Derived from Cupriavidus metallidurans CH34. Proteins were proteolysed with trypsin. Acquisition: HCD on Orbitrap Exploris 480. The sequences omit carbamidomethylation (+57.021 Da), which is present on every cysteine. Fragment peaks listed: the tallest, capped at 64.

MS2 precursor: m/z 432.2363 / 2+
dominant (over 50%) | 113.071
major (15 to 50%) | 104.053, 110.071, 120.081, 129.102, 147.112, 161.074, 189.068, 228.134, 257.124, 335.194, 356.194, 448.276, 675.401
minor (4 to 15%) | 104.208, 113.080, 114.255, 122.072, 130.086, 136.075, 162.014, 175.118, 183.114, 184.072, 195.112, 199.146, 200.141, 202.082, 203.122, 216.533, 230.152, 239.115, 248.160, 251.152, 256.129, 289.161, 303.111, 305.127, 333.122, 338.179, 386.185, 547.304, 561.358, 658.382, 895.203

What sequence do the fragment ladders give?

The precursor ion (m/z 432.2363, charge 2+) has a neutral mass of 862.458 Da.

From the C-terminus, the y series, with water plus one proton (19.018) as its origin:
y1 147.112: +128.094 = K
y2 248.160: +101.048 = T
y3 335.194: +87.034 = S
y4 448.276: +113.082 = L/I
y5 561.358: +113.082 = L/I
y6 675.401: +114.043 = N
Mass difference, last y ion to MH+: 188.06 = a gap that fits G + M, or S + T (order open)

The b ions, taken from the N-terminus, build up from a proton (1.007):
b2 189.068: +188.061 = a gap that fits G + M, or S + T (order open)
b3 303.111: +114.043 = N

These singly charged ions give only part of the sequence: <gap 188.061>NLLSTK. Each L may be isoleucine.

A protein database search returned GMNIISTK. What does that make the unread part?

188.061: GM, 188.062 by calculation
Calculated mass 862.458 Da; observed 862.458 Da.

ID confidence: near certain
Peak labels: 147.112 [y1]; 248.160 [y2]; 335.194 [y3]; 448.276 [y4]; 561.358 [y5]; 675.401 [y6]; 189.068 [b2]; 303.111 [b3]; 129.102 [y1-H2O]; 130.086 [y1-NH3]; 230.152 [y2-H2O]; 161.074 [a2]; 104.053 [M immonium]